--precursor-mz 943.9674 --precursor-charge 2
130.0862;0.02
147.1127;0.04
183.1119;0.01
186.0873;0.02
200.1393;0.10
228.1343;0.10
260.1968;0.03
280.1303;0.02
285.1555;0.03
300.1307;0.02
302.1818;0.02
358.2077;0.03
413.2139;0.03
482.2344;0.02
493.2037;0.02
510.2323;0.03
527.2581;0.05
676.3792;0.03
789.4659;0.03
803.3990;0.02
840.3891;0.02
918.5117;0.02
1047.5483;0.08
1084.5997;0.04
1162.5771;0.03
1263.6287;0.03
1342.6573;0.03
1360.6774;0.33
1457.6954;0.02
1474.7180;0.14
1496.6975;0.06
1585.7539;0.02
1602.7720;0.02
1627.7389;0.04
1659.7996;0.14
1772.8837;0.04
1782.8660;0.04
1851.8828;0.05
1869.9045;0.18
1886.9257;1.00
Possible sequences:
1) NLGQNPTDEEIREMIK (99%)
PTMs: none
Calculated monoisotopic mass: 1885.9204 Da
Protein match: EF-hand domain-containing protein (NEMVEDRAFT_v1g216465, A7SRU7)
Order taken from the database: R12-E13
Assigned peaks: y1-NH3 = 130.09; y1 = 147.11; int(GQ) = 186.09; a2 = 200.14; b2 = 228.13; y2 = 260.20; b3 = 285.16; int(GQN) = 300.13; b4 = 413.21; b5-NH3 = 510.23; b5 = 527.26; y5 = 676.38; y6 = 789.47; b8 = 840.39; y7 = 918.51; y8 = 1047.55; y9 = 1162.58; y10 = 1263.63; y11-H2O = 1342.66; y11 = 1360.68; y12-NH3 = 1457.70; y12 = 1474.72; b13 = 1496.70; y13-NH3 = 1585.75; y13 = 1602.77; b14 = 1627.74; y14 = 1659.80; y15 = 1772.88; prec = 1886.93

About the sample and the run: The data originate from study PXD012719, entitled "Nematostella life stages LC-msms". Sample: Nematostella vectensis. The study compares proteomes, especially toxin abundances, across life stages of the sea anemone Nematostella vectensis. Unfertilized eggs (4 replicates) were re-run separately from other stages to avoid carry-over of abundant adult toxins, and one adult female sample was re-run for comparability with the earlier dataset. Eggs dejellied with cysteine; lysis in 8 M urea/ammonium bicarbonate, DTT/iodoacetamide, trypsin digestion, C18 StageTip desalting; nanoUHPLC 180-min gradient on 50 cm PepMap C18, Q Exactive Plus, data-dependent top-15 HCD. Protease for the digest: trypsin. Multiply charged fragments may be listed at their singly charged m/z, since the data were charge-deconvoluted.